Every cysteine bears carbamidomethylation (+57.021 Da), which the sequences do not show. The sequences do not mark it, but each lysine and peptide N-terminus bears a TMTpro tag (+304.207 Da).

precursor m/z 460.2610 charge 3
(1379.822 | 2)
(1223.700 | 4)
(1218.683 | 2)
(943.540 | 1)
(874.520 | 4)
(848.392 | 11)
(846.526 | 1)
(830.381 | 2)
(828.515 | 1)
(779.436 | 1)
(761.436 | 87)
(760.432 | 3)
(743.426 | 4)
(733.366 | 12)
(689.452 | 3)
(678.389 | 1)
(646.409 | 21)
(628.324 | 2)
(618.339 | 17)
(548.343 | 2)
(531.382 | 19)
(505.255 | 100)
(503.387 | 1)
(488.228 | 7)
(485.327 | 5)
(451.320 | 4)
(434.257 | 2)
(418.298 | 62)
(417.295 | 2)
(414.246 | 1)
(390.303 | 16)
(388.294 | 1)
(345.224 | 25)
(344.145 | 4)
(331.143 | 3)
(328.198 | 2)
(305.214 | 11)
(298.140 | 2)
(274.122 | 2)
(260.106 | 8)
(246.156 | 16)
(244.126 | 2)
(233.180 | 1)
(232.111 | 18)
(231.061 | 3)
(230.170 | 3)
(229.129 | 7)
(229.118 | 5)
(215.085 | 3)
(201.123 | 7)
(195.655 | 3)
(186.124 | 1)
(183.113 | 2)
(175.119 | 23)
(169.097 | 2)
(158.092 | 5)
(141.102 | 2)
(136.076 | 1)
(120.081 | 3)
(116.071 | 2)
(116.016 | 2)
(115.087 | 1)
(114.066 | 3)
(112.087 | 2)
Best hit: ILDDICVAR
Reliability: high
PTMs: only the fixed ones; Elemental formula: C53[13C]7H104N14[15N]2O18S; Backbone bonds with an ion: 8 of 8; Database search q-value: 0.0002; Order not shown by the fragments: none
Marked peaks:
175.119 y1
246.156 y2
345.224 y3
505.255 y4
618.339 y5
733.366 y6
848.392 y7
418.298 b1
531.382 b2
646.409 b3
761.436 b4
874.520 b5
158.092 y1-NH3
229.129 y2-NH3
328.198 y3-NH3
488.228 y4-NH3
830.381 y7-H2O
743.426 b4-H2O
390.303 a1
503.387 a2
846.526 a5
201.123 int(LD-CO)
229.118 int(LD)
231.061 int(DD)
232.111 int(CV-CO)
260.106 int(CV)
274.122 int(IC)
331.143 int(CVA)
344.145 int(LDD)
112.087 imm R-NH3
305.214 cleaved tag

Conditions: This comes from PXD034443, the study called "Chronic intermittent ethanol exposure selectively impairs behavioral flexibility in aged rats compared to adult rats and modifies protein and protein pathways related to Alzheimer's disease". Organism(s): Rattus norvegicus. Recorded for this sample: material: hippocampus; time: young adult (8 weeks old at start); tmt mix: ethanol gavage and water gavage rats; fraction: 1. Digestion enzyme: trypsin. For these measurements the instrument was Q Exactive HF.